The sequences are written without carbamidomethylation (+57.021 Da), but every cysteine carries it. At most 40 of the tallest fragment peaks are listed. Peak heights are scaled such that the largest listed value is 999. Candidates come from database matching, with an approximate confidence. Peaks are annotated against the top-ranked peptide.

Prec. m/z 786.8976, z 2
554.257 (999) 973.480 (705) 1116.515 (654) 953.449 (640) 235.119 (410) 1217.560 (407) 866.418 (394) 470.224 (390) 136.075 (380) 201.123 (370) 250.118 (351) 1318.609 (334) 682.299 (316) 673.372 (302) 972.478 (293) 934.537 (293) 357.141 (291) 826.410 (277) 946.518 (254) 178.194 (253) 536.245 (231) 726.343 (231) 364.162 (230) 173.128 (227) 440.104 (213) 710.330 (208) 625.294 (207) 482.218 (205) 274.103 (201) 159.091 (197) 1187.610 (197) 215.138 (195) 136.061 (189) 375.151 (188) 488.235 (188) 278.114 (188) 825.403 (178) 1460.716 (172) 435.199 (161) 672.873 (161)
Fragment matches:
y5: 554.257
b5-H2O: 470.224
b2: 201.123
y9: 972.478
y5-H2O: 536.245
y7: 726.343
int(PHE): 364.162
a2: 173.128
y6: 625.294
int(SGE): 274.103
int(SGET): 375.151
b5: 488.235
y8: 825.403
int(APHE): 435.199
Best match: ISGETIFVTAPHEAT (prob. 99%)
Mods: none; Molecular formula: C70H109N17O24; Explained intensity: 33%; Bonds covered: 7 of 14; Organism: Homo sapiens; Measured neutral mass: 1571.781 Da; Termini: one end was not made by the enzyme; Order taken from the database: I1-S2, G3-T5, P11-T15

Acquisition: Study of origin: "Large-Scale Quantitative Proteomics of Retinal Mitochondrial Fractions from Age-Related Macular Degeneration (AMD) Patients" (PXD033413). Taxon: Homo sapiens. Recorded for this sample: material: retinal pigment epithelium, organelle-enriched fraction; clinical group: early AMD (Minnesota Grading System stage 2). Protease: trypsin. Instrument = Orbitrap Fusion Lumos.